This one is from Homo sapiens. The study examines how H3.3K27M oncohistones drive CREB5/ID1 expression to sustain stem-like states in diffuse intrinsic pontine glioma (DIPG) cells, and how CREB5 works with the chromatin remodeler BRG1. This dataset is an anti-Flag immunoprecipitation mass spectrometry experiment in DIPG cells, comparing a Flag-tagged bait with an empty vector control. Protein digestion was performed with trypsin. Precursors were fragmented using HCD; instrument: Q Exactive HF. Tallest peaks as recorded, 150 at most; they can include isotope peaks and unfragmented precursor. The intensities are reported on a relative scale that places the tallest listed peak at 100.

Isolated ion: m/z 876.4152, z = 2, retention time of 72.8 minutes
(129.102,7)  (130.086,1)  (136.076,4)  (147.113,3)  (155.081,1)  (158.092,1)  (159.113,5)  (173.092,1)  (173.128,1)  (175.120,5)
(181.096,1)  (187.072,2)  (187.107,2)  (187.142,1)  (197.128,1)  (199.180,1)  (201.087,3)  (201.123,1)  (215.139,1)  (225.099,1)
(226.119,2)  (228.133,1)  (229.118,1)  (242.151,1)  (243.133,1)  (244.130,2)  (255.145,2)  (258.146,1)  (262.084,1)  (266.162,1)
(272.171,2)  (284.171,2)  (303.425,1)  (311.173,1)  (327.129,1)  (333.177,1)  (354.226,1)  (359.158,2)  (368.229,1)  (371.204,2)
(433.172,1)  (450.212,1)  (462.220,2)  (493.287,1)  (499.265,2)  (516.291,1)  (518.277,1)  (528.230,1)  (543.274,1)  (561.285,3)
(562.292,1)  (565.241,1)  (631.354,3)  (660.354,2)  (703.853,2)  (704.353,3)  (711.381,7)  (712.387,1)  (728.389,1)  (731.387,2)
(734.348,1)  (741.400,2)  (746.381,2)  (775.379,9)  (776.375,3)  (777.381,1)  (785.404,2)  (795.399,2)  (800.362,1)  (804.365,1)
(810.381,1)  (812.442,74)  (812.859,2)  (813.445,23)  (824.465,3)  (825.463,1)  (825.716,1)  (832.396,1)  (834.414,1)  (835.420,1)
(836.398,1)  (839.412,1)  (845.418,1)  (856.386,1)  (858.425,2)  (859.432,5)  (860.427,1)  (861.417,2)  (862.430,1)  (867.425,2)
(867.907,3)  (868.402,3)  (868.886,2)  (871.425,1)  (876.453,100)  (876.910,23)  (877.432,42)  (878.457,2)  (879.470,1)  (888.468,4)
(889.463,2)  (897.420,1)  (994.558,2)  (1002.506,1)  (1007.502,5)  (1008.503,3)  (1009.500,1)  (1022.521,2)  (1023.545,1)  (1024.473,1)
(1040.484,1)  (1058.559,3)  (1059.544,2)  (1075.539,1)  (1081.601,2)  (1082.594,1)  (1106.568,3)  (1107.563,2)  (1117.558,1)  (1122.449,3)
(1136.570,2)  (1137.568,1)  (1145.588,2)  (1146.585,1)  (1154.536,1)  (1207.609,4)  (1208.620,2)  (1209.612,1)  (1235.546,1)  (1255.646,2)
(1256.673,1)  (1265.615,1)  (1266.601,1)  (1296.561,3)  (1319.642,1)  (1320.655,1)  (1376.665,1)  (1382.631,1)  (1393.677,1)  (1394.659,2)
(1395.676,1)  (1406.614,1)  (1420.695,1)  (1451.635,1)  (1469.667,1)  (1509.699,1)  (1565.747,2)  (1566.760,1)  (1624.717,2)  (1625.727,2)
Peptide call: AEMTC(+71.04)SGILPIDQM(+15.99)R
Certainty: 90%
Alternative assignments: none in contention
Molecular formula: C71H122N20O25S3
Calculated monoisotopic mass: 1750.8052 Da
Precursor mass error: +6.1 ppm
Backbone bonds with an ion: 10 of 14
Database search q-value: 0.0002
From protein: Large subunit GTPase 1 homolog (LSG1, Q9H089)
Protein positions: 451-465
Organism: Homo sapiens
Measured neutral mass: 1750.816 Da
Residues whose order the peaks leave open: A1-E2, G7-I8, P10-I11, Q13-M14
Matched peaks: 158.092 [y1-NH3], 173.092 [a2], 175.120 [y1], 201.087 [b2], 433.172 [b4], 450.212 [y3], 565.241 [y4], 711.381 [y6-CH4SO], 712.387 [y6-CH4SO M+1], 775.379 [y6], 824.465 [y7-CH4SO], 825.463 [y7-CH4SO M+1], 867.907 [precursor-NH3(2+)], 868.402 [precursor-NH3(2+) M+1], 871.425 [y7-NH3], 888.468 [y7], 1058.559 [y9], 1081.601 [y10-CH4SO], 1145.588 [y10], 1146.585 [y10 M+1], 1255.646 [y11-CH4SO], 1319.642 [y11], 1320.655 [y11 M+1], 1420.695 [y12]